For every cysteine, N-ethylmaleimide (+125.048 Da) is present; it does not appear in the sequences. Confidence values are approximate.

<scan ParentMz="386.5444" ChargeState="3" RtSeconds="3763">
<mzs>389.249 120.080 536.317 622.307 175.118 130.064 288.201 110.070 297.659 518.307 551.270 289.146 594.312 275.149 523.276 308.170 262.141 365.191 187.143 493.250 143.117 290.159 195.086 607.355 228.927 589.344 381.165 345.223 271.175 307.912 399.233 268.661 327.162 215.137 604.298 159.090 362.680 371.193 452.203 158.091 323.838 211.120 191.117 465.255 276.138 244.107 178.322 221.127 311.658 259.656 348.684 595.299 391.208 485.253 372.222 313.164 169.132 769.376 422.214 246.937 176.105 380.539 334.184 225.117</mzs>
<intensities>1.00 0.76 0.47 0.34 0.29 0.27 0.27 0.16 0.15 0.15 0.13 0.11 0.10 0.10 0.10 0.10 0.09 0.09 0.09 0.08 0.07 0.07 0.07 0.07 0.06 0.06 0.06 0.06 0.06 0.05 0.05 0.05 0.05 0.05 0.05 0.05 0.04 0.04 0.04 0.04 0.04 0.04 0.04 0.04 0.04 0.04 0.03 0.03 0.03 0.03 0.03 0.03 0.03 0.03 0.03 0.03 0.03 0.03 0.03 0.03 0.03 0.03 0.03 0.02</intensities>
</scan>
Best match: GLHGWAFTLR
How sure: 75%
Close rivals: GLHGWAFTIR 25%
I/L variants: identical fragment masses.
Neutral mass: 1156.611 Da
Identified fragments for the first candidate: 110.070 immonium H | 120.080 immonium F | 143.117 a2 | 158.091 y1-17 | 159.090 immonium W | 175.118 y1 | 187.143 internal-TL-28 | 195.086 internal-HG | 215.137 internal-TL | 244.107 internal-GW | 259.656 y4-18^2 | 268.661 y4^2 | 271.175 y2-17 | 276.138 b5^2 | 288.201 y2 | 290.159 b3-18 | 308.170 b3 | 311.658 b6^2 | 365.191 b4 | 372.222 y3-17 | 380.539 precursor-18^3 | 381.165 internal-HGW | 389.249 y3 | 452.203 internal-HGWA | 485.253 y8-18^2 | 518.307 y4-18 | 523.276 a5 | 536.317 y4 | 551.270 b5 | 589.344 y5-18 | 594.312 a6 | 604.298 b6-18 | 607.355 y5 | 622.307 b6 | 769.376 b7

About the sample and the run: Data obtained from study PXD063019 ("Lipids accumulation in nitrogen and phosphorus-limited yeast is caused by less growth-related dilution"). Species in the dataset: Yarrowia lipolytica and Rhodotorula toruloides. Sample details: strain: IFO0880; material: cells; method: label-free data-dependent acquisition, Orbitrap Fusion Lumos. Protease for the digest: trypsin. Fragmentation type: HCD.